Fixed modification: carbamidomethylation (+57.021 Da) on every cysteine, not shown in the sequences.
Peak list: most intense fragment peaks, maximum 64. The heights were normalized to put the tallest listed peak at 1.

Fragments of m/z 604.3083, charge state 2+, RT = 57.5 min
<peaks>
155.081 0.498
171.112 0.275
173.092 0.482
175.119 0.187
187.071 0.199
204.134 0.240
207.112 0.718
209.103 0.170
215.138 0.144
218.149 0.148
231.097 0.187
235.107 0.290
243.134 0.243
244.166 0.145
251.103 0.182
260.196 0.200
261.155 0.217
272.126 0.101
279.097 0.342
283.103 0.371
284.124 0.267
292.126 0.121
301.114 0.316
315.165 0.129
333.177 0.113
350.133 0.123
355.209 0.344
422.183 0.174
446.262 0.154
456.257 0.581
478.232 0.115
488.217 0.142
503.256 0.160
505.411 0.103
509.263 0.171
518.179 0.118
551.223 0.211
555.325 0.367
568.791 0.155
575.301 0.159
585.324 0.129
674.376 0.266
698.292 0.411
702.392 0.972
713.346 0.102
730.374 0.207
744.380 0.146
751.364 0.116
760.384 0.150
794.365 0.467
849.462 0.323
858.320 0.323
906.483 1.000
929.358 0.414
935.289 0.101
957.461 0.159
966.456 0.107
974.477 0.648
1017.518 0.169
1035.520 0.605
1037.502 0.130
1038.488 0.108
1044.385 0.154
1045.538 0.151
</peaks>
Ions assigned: y2 +AK (218.149); y3 +H (355.209); y4 +T (456.257); y5 +V (555.325); y6 +F (702.392); y7 +F (849.462); y8 +G (906.483); y9 +E (1035.520); y10(2+) +T (568.791); b2 +AT (173.092); y9-H2O (1017.518); y9-H2O(2+) (509.263); b2-H2O (155.081); b3-H2O (284.124); b5-H2O (488.217)
Matches:
* ATEGFFVTHAK (99%)
Molecular formula: C56H82N14O16; Share of listed intensity explained: 37%; Bonds covered: 9 of 10; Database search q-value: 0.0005; Protein match: Ferredoxin oxidoreductase alpha subunit (forA2, O67229); Precursor neutral mass: 1206.602 Da

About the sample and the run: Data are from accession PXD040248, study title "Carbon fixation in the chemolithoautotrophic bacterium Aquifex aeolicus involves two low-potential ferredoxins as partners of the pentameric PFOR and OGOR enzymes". This one is from Aquifex aeolicus. Experimental condition: strain: VF5; material: cells; medium: SME mineral medium with thiosulfate under H2/CO2; time: late exponential phase; extract: total protein extract (5% SDS), S-Trap digestion. Protease for the digest: trypsin. The spectra come from Q Exactive, and fragmentation was by HCD.